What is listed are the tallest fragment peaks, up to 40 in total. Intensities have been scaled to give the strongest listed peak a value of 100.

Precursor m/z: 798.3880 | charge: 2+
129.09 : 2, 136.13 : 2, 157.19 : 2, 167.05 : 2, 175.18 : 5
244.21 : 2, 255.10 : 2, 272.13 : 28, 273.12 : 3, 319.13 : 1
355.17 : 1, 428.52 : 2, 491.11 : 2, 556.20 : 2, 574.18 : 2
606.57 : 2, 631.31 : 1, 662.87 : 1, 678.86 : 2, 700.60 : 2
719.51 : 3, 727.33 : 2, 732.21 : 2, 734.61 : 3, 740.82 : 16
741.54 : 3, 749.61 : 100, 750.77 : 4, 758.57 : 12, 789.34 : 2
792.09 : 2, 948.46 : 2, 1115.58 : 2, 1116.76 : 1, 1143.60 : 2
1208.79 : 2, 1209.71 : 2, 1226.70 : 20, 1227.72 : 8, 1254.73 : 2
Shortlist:
1. RSPSNLNSTSVT[+79.9663]PR, probability 80%
Neutral mass: 1594.761 Da
Identified fragments: 129.09 (a1+) | 175.18 (y1+) | 255.10 (y2-NH3+) | 272.13 (y2+) | 355.17 (y3-H3PO4+) | 741.54 (a7+) | 749.61 (parent-H3PO4++) | 789.34 (parent-H2O++) | 1226.70 (b12-H3PO4+) | 1227.72 (b12-H3PO4+ M+1) | 1254.73 (y12-H3PO4+)

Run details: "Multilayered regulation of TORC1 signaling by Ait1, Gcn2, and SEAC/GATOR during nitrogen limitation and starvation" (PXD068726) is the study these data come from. Organism of origin: Saccharomyces cerevisiae. Enzymatic digestion was performed using trypsin. Instrument = Orbitrap Fusion Lumos. Expect fragment mass errors of up to 0.5 m/z.